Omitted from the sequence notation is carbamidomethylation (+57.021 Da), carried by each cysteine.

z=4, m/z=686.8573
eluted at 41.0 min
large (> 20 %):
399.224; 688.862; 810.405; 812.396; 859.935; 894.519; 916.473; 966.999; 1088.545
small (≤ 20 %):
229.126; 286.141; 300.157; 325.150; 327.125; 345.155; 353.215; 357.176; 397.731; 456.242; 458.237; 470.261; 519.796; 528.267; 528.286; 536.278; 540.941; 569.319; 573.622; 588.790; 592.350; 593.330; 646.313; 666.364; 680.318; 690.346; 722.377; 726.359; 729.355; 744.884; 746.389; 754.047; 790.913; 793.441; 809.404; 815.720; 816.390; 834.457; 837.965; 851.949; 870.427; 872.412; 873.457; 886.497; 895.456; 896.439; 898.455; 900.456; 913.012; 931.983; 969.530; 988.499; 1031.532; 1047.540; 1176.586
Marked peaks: 793.441 is y7 | 1176.586 is y10 | 588.790 is y10^2+ | 744.884 is y13^2+ | 810.405 is y14^2+ | 859.935 is y15^2+ | 573.622 is y15^3+ | 916.473 is y16^2+ | 966.999 is y17^2+ | 1031.532 is y18^2+ | 1088.545 is y19^2+ | 399.224 is b4 | 470.261 is b5 | 569.319 is b6 | 895.456 is b9-18 | 896.439 is b9-17 | 286.141 is internal DAV | 345.155 is internal VMN
Candidate: VAIDAVNETIVMNVVHMDYKGQVAK
Match confidence: strong, 90%
Formula: C120H198N32O37S2 | Monoisotopic mass: 2743.4037 Da | Precursor error: -1.3 ppm | Bond coverage: 11 of 24 | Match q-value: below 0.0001 | Residues whose order the peaks leave open: V1-D4, N13-V15, H16-D18, Y19-K25

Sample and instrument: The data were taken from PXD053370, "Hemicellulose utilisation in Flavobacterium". Derived from Flavobacterium sp. F52. Experimental condition: strain: DSM2064 (UW101); material: whole cells; medium: minimal A medium with glucose. Digest: trypsin. Tandem mass spectra were obtained on Orbitrap Fusion.